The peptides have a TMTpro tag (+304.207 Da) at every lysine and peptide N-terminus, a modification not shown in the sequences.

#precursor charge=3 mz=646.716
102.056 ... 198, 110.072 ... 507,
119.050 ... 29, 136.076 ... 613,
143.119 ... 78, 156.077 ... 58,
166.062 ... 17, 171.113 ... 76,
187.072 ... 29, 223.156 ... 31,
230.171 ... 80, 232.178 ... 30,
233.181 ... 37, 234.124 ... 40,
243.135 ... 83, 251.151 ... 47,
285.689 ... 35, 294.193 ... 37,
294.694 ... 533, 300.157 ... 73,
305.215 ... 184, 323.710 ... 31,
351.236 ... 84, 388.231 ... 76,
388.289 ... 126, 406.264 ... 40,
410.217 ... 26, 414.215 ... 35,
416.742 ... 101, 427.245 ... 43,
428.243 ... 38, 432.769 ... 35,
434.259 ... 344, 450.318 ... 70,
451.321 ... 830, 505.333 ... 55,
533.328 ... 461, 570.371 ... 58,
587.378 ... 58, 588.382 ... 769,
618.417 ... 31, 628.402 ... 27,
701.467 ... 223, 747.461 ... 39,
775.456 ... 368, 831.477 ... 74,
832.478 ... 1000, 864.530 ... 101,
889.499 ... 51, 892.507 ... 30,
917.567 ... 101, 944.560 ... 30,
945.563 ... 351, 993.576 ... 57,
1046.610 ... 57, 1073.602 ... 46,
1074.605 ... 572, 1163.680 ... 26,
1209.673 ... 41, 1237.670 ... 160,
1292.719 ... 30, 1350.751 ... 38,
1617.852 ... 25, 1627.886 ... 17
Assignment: EVLEGLEYLHK, probability 0.99
Mods: only the fixed ones | Elemental formula: C77[13C]14H146N16[15N]4O25 | Explained intensity: 87% | Cleavages seen: 10 of 10 | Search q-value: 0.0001 | Precursor neutral mass: 1937.126 Da | Order not fixed by the main ion series: none
Ions assigned: 832.478 b5, 451.321 y1, 588.382 y2, 136.076 imm(Y), 1074.605 b7, 294.694 y2 2+, 110.072 imm(H), 533.328 b2, 775.456 b4, 945.563 b6, 434.259 b1, 701.467 y3, 102.056 imm(E), 305.215 whole tag, 1237.670 b8, 864.530 y4, 917.567 a6, 351.236 y3 2+, 243.135 int. LE, 143.119 int. GL-CO, 171.113 int. GL, 300.157 int. LEG, 570.371 y2-H2O, 1046.610 a7, 993.576 y5, 505.333 a2, 251.151 int. LH, 1209.673 a8, 406.264 a1, 747.461 a4, 1350.751 b9, 414.215 int. YLH, 432.769 y4 2+, 618.417 a3, 223.156 int. LH-CO, 1292.719 y8, 187.072 int. EG, 628.402 b3-H2O, 1163.680 y7

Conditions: Species of origin: Mus musculus. Recorded for this sample: run type: fraction series; material: liver; fraction: 48. Enzymatic digestion was performed using trypsin. Fragmentation was carried out by HCD, with Orbitrap Exploris 480 as the instrument.